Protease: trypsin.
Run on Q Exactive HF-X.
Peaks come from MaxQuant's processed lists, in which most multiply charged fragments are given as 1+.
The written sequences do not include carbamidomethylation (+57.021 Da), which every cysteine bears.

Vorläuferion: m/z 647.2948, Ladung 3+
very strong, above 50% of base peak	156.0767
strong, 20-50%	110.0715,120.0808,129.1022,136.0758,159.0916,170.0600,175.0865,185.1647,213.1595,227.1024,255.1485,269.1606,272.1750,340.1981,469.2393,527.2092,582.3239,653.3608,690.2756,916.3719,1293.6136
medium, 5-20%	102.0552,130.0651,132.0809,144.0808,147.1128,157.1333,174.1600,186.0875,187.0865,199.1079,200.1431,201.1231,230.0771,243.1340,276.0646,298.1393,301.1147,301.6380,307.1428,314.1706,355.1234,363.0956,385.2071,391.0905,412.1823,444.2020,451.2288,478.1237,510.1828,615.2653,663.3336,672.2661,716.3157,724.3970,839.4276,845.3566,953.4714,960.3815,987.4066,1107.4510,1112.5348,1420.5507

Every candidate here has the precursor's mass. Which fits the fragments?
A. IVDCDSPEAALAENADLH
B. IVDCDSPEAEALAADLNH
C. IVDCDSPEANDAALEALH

C, IVDCDSPEANDAALEALH. Matched b and y ion counts: 7 for A, 6 for B and 13 for C.

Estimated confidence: 99%
Identified fragments: 156.0767 = y1, 185.1647 = a2, 653.3608 = y6, 582.3239 = y5, 110.0715 = H immonium, 469.2393 = y4, 690.2756 = b6, 340.1981 = y3, 269.1606 = y2, 213.1595 = b2, 916.3719 = b8, 527.2092 = internal PEAND, 385.2071 = internal AALE, 314.1706 = internal ALE, 724.3970 = y7, 301.1147 = internal AND, 478.1237 = internal DCDS, 672.2661 = b6-H2O, 102.0552 = E immonium, 391.0905 = internal DCD, 298.1393 = internal PEA, 953.4714 = y9, 839.4276 = y8, 363.0956 = internal CDS, 451.2288 = y4-H2O, 412.1823 = internal PEAN, 987.4066 = b9